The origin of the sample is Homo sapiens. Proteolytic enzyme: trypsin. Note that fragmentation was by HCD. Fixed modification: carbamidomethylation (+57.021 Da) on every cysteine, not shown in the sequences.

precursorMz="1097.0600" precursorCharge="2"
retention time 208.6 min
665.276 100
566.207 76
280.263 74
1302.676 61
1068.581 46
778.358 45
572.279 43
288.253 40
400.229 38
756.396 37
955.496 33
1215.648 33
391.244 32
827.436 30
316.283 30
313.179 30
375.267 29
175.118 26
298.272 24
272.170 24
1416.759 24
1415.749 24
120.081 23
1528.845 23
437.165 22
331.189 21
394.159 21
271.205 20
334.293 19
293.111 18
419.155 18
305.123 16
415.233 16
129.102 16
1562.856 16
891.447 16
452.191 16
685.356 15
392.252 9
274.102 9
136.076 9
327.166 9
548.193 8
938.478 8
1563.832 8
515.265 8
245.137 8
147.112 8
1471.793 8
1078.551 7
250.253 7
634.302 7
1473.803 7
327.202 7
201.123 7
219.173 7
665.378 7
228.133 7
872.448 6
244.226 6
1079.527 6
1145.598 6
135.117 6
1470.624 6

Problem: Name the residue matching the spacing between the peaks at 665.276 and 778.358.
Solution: They sit 113.082 apart, and that matches leucine or isoleucine (L/I) (residue mass 113.084).

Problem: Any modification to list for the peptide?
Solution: Yes, carbamylation on the N-terminus.

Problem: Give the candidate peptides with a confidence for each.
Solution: (carb)-ETYEVLLSFIQAALGDQPR, 99%

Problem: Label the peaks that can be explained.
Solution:
- immonium F, 120.081
- immonium Y, 136.076
- y1+, 175.118
- LS internal, 201.123
- y2+, 272.170
- b2+, 274.102
- YE internal, 293.111
- TYE internal, 394.159
- y3+, 400.229
- b3-H2O+, 419.155
- b3+, 437.165
- b4-H2O+, 548.193
- b4+, 566.207
- y5+, 572.279
- b5+, 665.276
- y6+, 685.356
- y7+, 756.396
- b6+, 778.358
- y8+, 827.436
- b7+, 891.447
- y9-NH3+, 938.478
- y9+, 955.496
- y10+, 1068.581
- y11+, 1215.648
- y12+, 1302.676
- y13+, 1415.749
- y13+ 13C, 1416.759
- y14+, 1528.845

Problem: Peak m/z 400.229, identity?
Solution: The ion at m/z 400.229 is y3+, corresponding to the last 3 residues (QPR), charge 1+.

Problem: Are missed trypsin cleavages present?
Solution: No site was missed.

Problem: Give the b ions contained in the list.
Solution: b2, b3, b4, b5, b6 and b7.